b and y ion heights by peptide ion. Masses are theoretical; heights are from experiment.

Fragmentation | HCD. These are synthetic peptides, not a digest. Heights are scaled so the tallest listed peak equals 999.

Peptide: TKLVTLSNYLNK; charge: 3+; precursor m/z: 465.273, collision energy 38
147.113 270 y(1)
230.150 310 b(2)
261.156 999 y(2)
269.155 30 y(4)++
272.179 30 b(5)++
343.234 260 b(3)
372.237 20 b(7)++
374.240 480 y(3)
442.302 290 b(4)
537.303 330 y(4)
543.350 270 b(5)
651.346 220 y(5)
656.434 60 b(6)
738.378 380 y(6)
851.462 40 y(7)
857.509 20 b(8)
952.510 20 y(8)

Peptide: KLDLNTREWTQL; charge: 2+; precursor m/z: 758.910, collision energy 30
132.102 65 y(1)
242.186 369 b(2)
260.160 369 y(2)
357.213 565 b(3)
361.208 217 y(3)
470.297 152 b(4)
485.769 65 b(8)++
547.287 65 y(4)
578.809 196 b(9)++
584.340 43 b(5)
629.333 434 b(10)++
676.330 87 y(5)
693.362 999 b(11)++
832.431 109 y(6)
841.489 87 b(7)
933.479 217 y(7)
970.532 130 b(8)
1047.522 478 y(8)
1156.611 217 b(9)
1160.606 478 y(9)
1257.659 196 b(10)
1275.633 890 y(10)
1388.717 196 y(11)

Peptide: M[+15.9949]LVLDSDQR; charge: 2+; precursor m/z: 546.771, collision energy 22
175.119 20 y(1)
261.127 609 b(2)
303.178 190 y(2)
360.195 829 b(3)
416.712 20 y(7)++
418.204 30 y(3)
473.279 110 b(4)
505.237 160 y(4)
588.306 50 b(5)
620.263 370 y(5)
733.348 999 y(6)
790.365 60 b(7)
832.416 649 y(7)
945.500 40 y(8)

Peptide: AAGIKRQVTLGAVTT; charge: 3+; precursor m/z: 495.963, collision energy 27
120.066 630 y(1)
143.081 65 b(2)
200.103 43 b(3)
221.113 423 y(2)
313.187 54 b(4)
412.759 33 b(8)++
441.282 33 b(5)
463.283 33 b(9)++
519.825 76 b(10)++
548.335 174 b(11)++
583.854 999 b(12)++
597.383 22 b(6)
633.388 815 b(13)++
683.912 261 b(14)++
725.442 11 b(7)
824.510 33 b(8)
925.558 33 b(9)
1038.642 11 b(10)
1166.700 54 b(12)

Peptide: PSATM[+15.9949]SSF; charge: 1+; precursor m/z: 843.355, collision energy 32
185.092 480 b(2)
253.118 180 y(2)
256.129 819 b(3)
357.177 999 b(4)
487.186 390 y(4)
504.212 679 b(5)
588.233 410 y(5)
591.244 330 b(6)
678.276 190 b(7)

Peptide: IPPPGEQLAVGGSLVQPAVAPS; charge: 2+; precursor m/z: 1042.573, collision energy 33
203.103 999 y(2)
211.144 70 b(2)
274.140 370 y(3)
308.197 20 b(3)
541.298 180 y(6)
591.314 20 b(6)
669.357 30 y(7)
719.372 140 b(7)
832.456 120 b(8)
903.493 330 b(9)
1002.562 440 b(10)
1059.583 80 b(11)
1116.605 60 b(12)
1203.637 260 b(13)
1316.721 230 b(14)
1415.789 260 b(15)
1543.848 250 b(16)
1711.938 10 b(18)
1811.006 20 b(19)
1882.043 10 b(20)

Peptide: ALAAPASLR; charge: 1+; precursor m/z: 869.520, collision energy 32
175.119 999 y(1)
185.128 183 b(2)
256.166 699 b(3)
288.203 133 y(2)
327.203 300 b(4)
375.235 166 y(3)
424.255 100 b(5)
495.293 150 b(6)
543.325 383 y(5)
582.325 133 b(7)
614.362 150 y(6)
685.399 117 y(7)
695.409 100 b(8)

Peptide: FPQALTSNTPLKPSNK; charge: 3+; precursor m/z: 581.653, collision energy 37
147.113 100 y(1)
245.128 100 b(2)
261.156 110 y(2)
287.171 10 y(5)++
348.188 80 y(3)
373.187 70 b(3)
392.240 170 y(7)++
442.764 30 y(8)++
444.224 120 b(4)
445.241 999 y(4)
499.785 20 y(9)++
543.301 70 y(10)++
557.308 80 b(5)
573.336 210 y(5)
593.825 100 y(11)++
650.367 40 y(12)++
658.356 30 b(6)
685.886 60 y(13)++
686.420 100 y(6)
741.901 20 b(14)++
745.388 20 b(7)
749.915 10 y(14)++
783.472 500 y(7)
859.431 30 b(8)
884.520 60 y(8)
998.563 30 y(9)
1085.595 60 y(10)
1186.643 50 y(11)
1299.727 10 y(12)

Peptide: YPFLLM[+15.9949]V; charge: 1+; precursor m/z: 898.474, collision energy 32
261.123 739 b(2)
265.122 509 y(2)
378.206 250 y(3)
408.192 999 b(3)
521.276 939 b(4)
634.360 420 b(5)
735.411 360 y(6)
781.395 140 b(6)

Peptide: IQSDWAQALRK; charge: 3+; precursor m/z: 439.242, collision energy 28
147.113 40 y(1)
242.150 170 b(2)
244.171 10 y(4)++
303.214 60 y(2)
343.719 50 y(6)++
416.298 90 y(3)
436.759 290 y(7)++
487.335 250 y(4)
494.272 70 y(8)++
537.788 999 y(9)++
601.817 430 y(10)++
615.394 310 y(5)
630.288 10 b(5)
686.431 220 y(6)
701.325 10 b(6)
872.510 80 y(7)
987.537 30 y(8)

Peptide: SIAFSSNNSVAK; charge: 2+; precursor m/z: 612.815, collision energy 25
147.113 50 y(1)
201.123 639 b(2)
218.150 90 y(2)
272.160 490 b(3)
317.218 20 y(3)
403.704 20 y(8)++
404.250 40 y(4)
419.229 70 b(4)
477.238 80 y(9)++
506.261 30 b(5)
512.757 110 y(10)++
518.293 50 y(5)
569.299 10 y(11)++
632.336 90 y(6)
719.368 270 y(7)
806.400 839 y(8)
953.469 569 y(9)
1007.479 40 b(10)
1024.506 999 y(10)

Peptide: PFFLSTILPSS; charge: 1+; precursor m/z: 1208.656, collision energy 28
245.128 371 b(2)
290.135 243 y(3)
392.197 999 b(3)
403.219 115 y(4)
505.281 960 b(4)
592.313 371 b(5)
693.361 435 b(6)
806.445 384 b(7)
919.529 282 b(8)
1016.582 38 b(9)
1103.614 38 b(10)

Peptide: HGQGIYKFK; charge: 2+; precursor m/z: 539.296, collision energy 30
147.113 539 y(1)
195.088 879 b(2)
293.173 10 y(4)++
294.181 969 y(2)
323.146 150 b(3)
380.168 110 b(4)
422.276 190 y(3)
466.243 539 b(8)++
470.766 100 y(8)++
493.252 609 b(5)
585.340 230 y(4)
656.315 739 b(6)
698.424 20 y(5)
755.445 310 y(6)
784.410 589 b(7)
883.504 240 y(7)
931.478 170 b(8)
940.525 999 y(8)

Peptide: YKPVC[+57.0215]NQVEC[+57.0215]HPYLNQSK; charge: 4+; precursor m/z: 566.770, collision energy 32
147.113 290 y(1)
234.145 160 y(2)
292.166 360 b(2)
362.203 60 y(3)
381.684 70 b(6)++
425.227 290 y(7)++
445.713 70 b(7)++
476.246 190 y(4)
493.756 180 y(8)++
559.769 40 b(9)++
573.772 360 y(9)++
589.330 170 y(5)
592.931 40 y(14)+++
638.293 500 y(10)++
648.317 120 b(5)
658.305 230 y(16)+++
687.827 799 y(11)++
701.003 70 y(17)+++
751.856 60 y(12)++
752.394 160 y(6)
756.840 50 b(12)++
762.360 90 b(6)
808.878 60 y(13)++
849.446 999 y(7)
888.893 120 y(14)++
890.419 180 b(7)
938.427 50 y(15)++
986.505 100 y(8)
1146.536 30 y(9)
1275.579 50 y(10)